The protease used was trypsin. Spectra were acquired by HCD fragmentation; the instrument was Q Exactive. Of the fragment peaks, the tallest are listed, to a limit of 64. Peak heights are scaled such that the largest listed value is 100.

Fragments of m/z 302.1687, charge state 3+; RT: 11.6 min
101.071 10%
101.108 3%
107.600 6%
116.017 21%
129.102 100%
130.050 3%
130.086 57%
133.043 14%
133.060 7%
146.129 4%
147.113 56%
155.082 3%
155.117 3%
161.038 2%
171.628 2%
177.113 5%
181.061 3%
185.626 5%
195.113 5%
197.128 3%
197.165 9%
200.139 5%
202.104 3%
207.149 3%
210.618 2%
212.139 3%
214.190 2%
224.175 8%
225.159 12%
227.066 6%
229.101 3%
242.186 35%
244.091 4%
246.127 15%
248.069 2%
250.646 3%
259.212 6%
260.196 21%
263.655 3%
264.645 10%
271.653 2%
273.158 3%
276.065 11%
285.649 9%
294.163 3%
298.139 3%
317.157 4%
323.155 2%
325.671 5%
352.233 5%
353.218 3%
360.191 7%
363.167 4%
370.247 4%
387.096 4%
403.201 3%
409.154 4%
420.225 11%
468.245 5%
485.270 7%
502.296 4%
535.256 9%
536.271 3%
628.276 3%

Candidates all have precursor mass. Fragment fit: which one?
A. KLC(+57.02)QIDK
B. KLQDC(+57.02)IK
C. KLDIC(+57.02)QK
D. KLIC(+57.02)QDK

B (KLQDC(+57.02)IK). b and y ions that find a matching peak: 2 for A, 10 for B, 2 for C and 2 for D.

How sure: firm, 99%
Assignments: 147.113 is y1, 260.196 is y2, 420.225 is y3, 210.618 is y3++, 535.256 is y4, 242.186 is b2, 370.247 is b3, 185.626 is b3++, 485.270 is b4, 323.155 is b5++, 129.102 is y1-H2O, 130.086 is y1-NH3, 403.201 is y3-NH3, 202.104 is y3-NH3++, 224.175 is b2-H2O, 225.159 is b2-NH3, 352.233 is b3-H2O, 353.218 is b3-NH3, 177.113 is b3-NH3++, 468.245 is b4-NH3, 628.276 is b5-NH3, 101.108 is a1, 214.190 is a2, 244.091 is int QD, 248.069 is int DC(+57.02)-CO, 276.065 is int DC(+57.02), 101.071 is immonium Q, 133.043 is immonium C(cam)